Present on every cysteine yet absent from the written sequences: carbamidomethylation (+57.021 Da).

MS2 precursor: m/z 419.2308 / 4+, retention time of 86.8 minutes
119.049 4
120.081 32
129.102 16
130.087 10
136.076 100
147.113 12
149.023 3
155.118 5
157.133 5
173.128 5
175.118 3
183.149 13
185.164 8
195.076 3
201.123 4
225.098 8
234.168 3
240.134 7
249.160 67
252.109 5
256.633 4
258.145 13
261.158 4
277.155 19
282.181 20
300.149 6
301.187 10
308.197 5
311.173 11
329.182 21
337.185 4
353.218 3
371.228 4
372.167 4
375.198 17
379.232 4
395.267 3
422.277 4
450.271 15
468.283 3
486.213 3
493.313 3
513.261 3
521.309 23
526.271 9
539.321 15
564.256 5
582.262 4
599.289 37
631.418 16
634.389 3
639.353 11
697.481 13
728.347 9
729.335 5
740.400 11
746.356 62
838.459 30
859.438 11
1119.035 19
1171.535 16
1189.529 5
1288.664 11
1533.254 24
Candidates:
- EKPLALYIFSHNNK (prob. 99%)
PTMs: none
Theoretical neutral mass: 1672.8937 Da
Precursor error: +0.2 ppm
Matched intensity: 65%
Bond coverage: 10 of 13
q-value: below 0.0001
Source protein: Aldehyde dehydrogenase family 3 member A2 (Aldh3a2, P30839)
Neutral mass: 1672.894 Da
Peak annotations: [(120.081, "Imm-F"), (129.102, "y(1)-18"), (130.087, "y(1)-17"), (136.076, "Imm-Y"), (147.113, "y(1)"), (225.098, "int. SH"), (240.134, "b(2)-18"), (249.160, "int. LY-28"), (252.109, "int. HN"), (256.633, "y(4)^2"), (258.145, "b(2)"), (261.158, "y(2)"), (277.155, "int. LY"), (282.181, "int. PLA"), (300.149, "y(5)^2"), (337.185, "b(3)-18"), (372.167, "int. FSH"), (375.198, "y(3)"), (395.267, "int. PLAL"), (450.271, "b(4)-18"), (468.283, "b(4)"), (486.213, "int. FSHN"), (521.309, "b(5)-18"), (539.321, "b(5)"), (582.262, "y(5)-17"), (599.289, "y(5)"), (634.389, "b(6)-18"), (728.347, "y(6)-18"), (729.335, "y(6)-17"), (746.356, "y(6)"), (859.438, "y(7)")]

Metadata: The sample was taken from Rattus norvegicus. Digested with trypsin. Instrument for these spectra: Q Exactive.